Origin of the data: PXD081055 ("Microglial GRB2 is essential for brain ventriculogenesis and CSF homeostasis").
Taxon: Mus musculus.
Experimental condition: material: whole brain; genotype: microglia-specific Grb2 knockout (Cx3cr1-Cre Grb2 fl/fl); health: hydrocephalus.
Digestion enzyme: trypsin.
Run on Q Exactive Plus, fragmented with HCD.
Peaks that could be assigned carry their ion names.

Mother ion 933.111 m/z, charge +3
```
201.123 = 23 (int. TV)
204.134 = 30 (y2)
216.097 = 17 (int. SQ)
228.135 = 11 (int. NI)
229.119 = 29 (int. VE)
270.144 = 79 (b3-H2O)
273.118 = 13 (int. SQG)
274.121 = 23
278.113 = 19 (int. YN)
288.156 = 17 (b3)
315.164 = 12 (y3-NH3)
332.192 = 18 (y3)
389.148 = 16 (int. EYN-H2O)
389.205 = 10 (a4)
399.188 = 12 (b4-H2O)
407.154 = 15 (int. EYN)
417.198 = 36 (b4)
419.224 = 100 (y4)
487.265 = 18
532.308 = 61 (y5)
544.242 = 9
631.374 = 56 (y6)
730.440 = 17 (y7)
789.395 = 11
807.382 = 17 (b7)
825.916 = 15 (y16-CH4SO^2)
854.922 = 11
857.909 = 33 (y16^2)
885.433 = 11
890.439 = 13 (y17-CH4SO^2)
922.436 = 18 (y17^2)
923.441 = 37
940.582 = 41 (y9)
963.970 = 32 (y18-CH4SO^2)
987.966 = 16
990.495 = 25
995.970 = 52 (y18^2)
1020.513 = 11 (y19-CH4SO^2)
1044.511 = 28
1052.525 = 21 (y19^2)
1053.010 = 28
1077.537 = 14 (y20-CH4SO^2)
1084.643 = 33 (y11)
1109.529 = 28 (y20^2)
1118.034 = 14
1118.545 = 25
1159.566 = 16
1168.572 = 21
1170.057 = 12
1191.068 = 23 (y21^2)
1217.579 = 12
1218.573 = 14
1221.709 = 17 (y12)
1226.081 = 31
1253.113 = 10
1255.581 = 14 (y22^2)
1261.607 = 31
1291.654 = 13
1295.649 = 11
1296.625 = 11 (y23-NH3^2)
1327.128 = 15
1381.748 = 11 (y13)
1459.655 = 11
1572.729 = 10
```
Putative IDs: {"STVEYNIFEGM[Oxidation]EC[Carbamidomethyl]HGSPLVVISQGK": "near certain, 99%"}
Modifications: oxidation on M11 and carbamidomethylation on C13; Calculated monoisotopic mass: 2796.3099 Da; Backbone bonds with an ion: 17 of 24; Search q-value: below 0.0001; Protein: Dihydropyrimidinase-related protein 1 (Crmp1, P97427)